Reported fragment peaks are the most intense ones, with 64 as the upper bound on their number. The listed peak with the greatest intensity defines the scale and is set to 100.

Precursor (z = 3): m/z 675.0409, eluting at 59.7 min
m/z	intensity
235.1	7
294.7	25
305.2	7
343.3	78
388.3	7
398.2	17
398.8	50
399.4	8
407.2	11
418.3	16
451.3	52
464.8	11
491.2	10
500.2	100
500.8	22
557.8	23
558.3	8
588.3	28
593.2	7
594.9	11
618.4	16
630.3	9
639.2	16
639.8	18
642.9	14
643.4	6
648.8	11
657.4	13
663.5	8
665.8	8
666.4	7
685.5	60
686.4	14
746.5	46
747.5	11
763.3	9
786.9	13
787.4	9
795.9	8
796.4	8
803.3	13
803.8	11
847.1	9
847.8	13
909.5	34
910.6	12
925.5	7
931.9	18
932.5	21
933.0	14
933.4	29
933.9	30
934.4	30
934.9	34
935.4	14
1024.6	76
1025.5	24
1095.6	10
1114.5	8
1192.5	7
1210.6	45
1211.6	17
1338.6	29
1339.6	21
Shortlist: {"[TMTpro]-ISIQYN[Deamidated]ADQPHK[TMTpro]": "99%"}
Formula: C78[13C]14H145N19[15N]4O27
Calculated mass: 2022.1031 Da
Precursor mass error: -1.1 ppm
Matched intensity: 63%
Backbone bonds with an ion: 10 of 11
Species: Streptomyces formicae
Neutral mass: 2022.101 Da
Assignments:
294.7,y2++
343.3,y3++
407.2,y4++
418.3,b1
451.3,y1
464.8,y5++
491.2,y6-H2O++
500.2,y6++
557.8,y7++
588.3,y2
618.4,b3
630.3,y8-H2O++
639.2,y8++
685.5,y3
686.4,y3 M+1
746.5,b4
747.5,b4 M+1
786.9,b11++
796.4,y4-NH3
803.3,y11++
909.5,b5
910.6,b5 M+1
1024.6,b6
1025.5,b6 M+1
1095.6,b7
1114.5,y7
1210.6,b8
1211.6,b8 M+1
1338.6,b9
1339.6,b9 M+1

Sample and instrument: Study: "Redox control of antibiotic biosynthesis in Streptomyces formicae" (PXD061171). Species of origin: Streptomyces formicae. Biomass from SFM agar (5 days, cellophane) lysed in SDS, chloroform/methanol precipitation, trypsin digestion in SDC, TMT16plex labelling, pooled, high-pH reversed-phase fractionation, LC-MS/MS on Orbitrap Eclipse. The sample: material: whole-cell biomass; medium: SFM agar; time: 5 days growth. Protease for the digest: trypsin. MS2 spectra: CID, acquired on Orbitrap Eclipse. Fragments were measured at unit resolution, so match them within 0.5 m/z.